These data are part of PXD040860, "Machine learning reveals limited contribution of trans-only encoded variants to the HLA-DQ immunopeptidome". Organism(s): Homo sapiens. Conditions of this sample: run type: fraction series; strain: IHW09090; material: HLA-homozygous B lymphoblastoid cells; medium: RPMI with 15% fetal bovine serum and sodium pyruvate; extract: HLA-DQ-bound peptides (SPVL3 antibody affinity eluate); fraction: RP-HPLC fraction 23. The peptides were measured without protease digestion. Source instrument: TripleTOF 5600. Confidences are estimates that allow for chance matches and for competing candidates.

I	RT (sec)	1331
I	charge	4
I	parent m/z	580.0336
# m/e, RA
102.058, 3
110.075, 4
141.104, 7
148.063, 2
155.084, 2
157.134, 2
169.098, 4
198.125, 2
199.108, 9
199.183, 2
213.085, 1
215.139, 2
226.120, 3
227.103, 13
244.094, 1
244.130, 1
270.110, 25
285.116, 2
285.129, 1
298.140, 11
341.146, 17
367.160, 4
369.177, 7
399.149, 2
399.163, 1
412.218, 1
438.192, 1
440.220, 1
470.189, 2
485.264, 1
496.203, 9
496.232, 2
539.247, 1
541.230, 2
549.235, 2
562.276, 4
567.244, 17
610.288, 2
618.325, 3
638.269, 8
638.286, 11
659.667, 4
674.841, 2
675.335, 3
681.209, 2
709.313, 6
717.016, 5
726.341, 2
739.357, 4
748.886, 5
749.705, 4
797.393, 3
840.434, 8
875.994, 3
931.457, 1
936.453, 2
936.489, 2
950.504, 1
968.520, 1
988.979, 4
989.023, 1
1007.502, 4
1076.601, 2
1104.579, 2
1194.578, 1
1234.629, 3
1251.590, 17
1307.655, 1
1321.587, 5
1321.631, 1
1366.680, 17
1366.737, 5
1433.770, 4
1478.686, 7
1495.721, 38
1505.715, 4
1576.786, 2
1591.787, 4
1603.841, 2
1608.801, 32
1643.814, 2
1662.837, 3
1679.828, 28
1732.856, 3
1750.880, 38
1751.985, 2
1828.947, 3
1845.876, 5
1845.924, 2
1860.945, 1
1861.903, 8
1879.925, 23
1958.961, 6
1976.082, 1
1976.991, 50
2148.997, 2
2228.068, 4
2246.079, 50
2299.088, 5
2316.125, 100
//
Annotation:
* 148.063 = y1 +E
* 285.116 = y2 +H
* 399.163 = y3 +N
* 797.393 = y6 +IRE
* 1366.680 = y11
* 1495.721 = y12 +E
* 1608.801 = y13 +L
* 1679.828 = y14 +A
* 840.434 = y14(2+)
* 1750.880 = y15 +A
* 1879.925 = y16 +E
* 1976.991 = y17 +P
* 988.979 = y17(2+)
* 659.667 = y17(3+)
* 2148.997 = y19 +GD
* 717.016 = y19(3+)
* 2246.079 = y20 +P
* 562.276 = y20(4+)
* 169.098 = b2 +AP
* 226.120 = b3 +G
* 341.146 = b4 +D
* 438.192 = b5 +P
* 567.244 = b6 +E
* 638.286 = b7 +A
* 709.313 = b8 +A
* 936.453 = y7-17
* 1007.502 = y8-17
* 1234.629 = y10-17
* 674.841 = y11-18(2+)
* 675.335 = y11-17(2+)
* 1478.686 = y12-17
* 739.357 = y12-18(2+)
* 1591.787 = y13-17
* 1662.837 = y14-17
* 1732.856 = y15-18
* 1861.903 = y16-18
* 931.457 = y16-18(2+)
* 1958.961 = y17-18
* 2228.068 = y20-18
* 549.235 = b6-18
* 141.104 = a2
* 198.125 = a3
* 539.247 = a6
* 610.288 = a7
* 199.108 = int(PE-28)
* 213.085 = int(DP)
* 227.103 = int(PE)
* 244.094 = int(EN)
* 270.110 = int(PGD)
* 298.140 = int(PEA)
* 367.160 = int(PGDP)
* 369.177 = int(PEAA)
* 399.149 = int(GDPE)
* 496.203 = int(PGDPE)
Possible identities:
  APGDPEAALEDNLARIRENHE (0.99)
Elemental formula: C96H153N31O36
Precursor mass error: -1.8 ppm
Explained intensity: 70%
Bond coverage: 14 of 20
Species: Homo sapiens
Measured neutral mass: 2316.105 Da
Order not shown by the fragments: D11-R15, I16-E18